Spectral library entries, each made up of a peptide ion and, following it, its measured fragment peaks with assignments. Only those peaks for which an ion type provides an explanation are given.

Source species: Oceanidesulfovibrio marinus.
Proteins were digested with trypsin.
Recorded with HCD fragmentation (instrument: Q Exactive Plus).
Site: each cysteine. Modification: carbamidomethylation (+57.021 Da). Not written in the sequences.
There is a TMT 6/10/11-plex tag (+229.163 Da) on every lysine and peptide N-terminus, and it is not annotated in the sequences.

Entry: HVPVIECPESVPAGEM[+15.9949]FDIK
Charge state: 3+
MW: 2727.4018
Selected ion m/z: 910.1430
mz	Abund	Annotation
133.043	15	imm C(cam)
141.102	7	internal PA-CO
169.097	10	internal PA
199.108	8	internal PE-CO
226.119	6	internal PAG
227.103	27	internal PE
230.170	13	intact tag
258.090	6	internal CP
282.178	4	b3(2+)
290.080	8	internal EC
296.124	72	internal PES-H2O
314.134	24	internal PES
331.713	12	b4(2+)
355.161	12	internal PAGE
367.229	17	b1
376.275	45	y1
387.133	12	internal ECP
388.255	11	b5(2+)
403.164	5	internal IEC
413.203	5	internal PESV
452.776	24	b6(2+)
466.297	74	b2
489.359	39	y2
502.196	5	internal PAGEM[+15.9949]
532.791	34	b7(2+)
594.827	18	y9-CH4SO(2+)
599.284	5	internal PVIEC
604.386	19	y3
626.826	100	y9(2+)
645.840	18	b9(2+)
662.419	24	b4
676.362	5	y10(2+)
680.350	43	b10-H2O(2+)
689.356	7	b10(2+)
729.885	8	b11-H2O(2+)
751.455	16	y4
775.502	29	b5
834.494	6	y5-CH4SO
898.490	7	y5
904.546	37	b6
1020.558	8	y7-CH4SO
1036.581	6	a7
1064.576	50	b7
1084.555	10	y7
1155.593	5	y8
1188.646	53	y9-CH4SO
1252.644	65	y9
1359.691	7	b10-H2O
1458.760	8	b11-H2O
1476.771	8	b11
Confidence in the match: 0.99

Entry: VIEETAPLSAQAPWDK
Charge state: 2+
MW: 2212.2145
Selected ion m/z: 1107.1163
mz	Abund	Annotation
230.170	46	intact tag
301.243	16	a1
329.238	48	b1
376.275	100	y1
414.328	4	a2
442.322	28	b2
491.303	15	y2
497.273	4	internal PLSAQ
543.372	4	a3
568.310	4	internal PLSAQA
571.365	29	b3
671.372	5	y10(2+)
672.415	5	a4
700.408	32	b4
774.434	91	y4
801.455	46	b5
844.497	6	a6
845.471	27	y5
854.482	17	b6-H2O
872.492	78	b6
956.505	5	y6-NH3
973.532	12	y6
1044.564	12	y7
1082.633	10	b8
1098.112	18	precursor-H2O(2+)
1131.596	13	y8
1169.664	8	b9
1240.701	8	b10
1341.737	61	y10
1368.755	14	b11
1412.771	13	y11
1439.795	25	b12
1513.821	11	y12
1642.869	7	y13
1771.906	6	y14
1837.961	12	b15
1885.008	7	y15
Confidence in the match: 0.99

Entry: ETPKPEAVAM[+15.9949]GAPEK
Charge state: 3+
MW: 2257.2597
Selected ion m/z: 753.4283
mz	Abund	Annotation
230.170	26	intact tag
301.689	5	y3(2+)
359.211	4	b1
376.275	9	y1
457.788	5	b4(2+)
460.258	4	b2
570.836	12	b6(2+)
602.370	34	y3
606.355	10	b7(2+)
655.890	13	b8(2+)
673.409	3	y4
691.406	13	b9(2+)
730.429	10	y5
732.094	100	precursor-CH4SO(3+)
747.422	4	precursor-H2O(3+)
764.922	4	b10(2+)
793.435	6	b11(2+)
813.466	5	y6-CH4SO
828.954	10	b12(2+)
877.462	3	y6
884.502	4	y7-CH4SO
900.008	3	y13(2+)
948.499	2	y7
1344.695	2	y11
Confidence in the match: 0.99

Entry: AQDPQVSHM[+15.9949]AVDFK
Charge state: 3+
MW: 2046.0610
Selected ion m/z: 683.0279
mz	Abund	Annotation
110.071	74	imm H
230.170	43	intact tag
341.145	12	internal QDP
376.275	53	y1
523.343	44	y2
537.779	17	b8-H2O(2+)
544.292	100	b3
546.786	26	b8(2+)
620.301	20	b9(2+)
638.371	36	y3
661.690	58	precursor-CH4SO(3+)
720.394	22	y11-CH4SO(2+)
737.441	21	y4
752.395	18	y11(2+)
769.396	27	b5
808.475	34	y5
868.468	13	b6
891.515	25	y6-CH4SO
955.505	35	b7
Confidence in the match: 0.99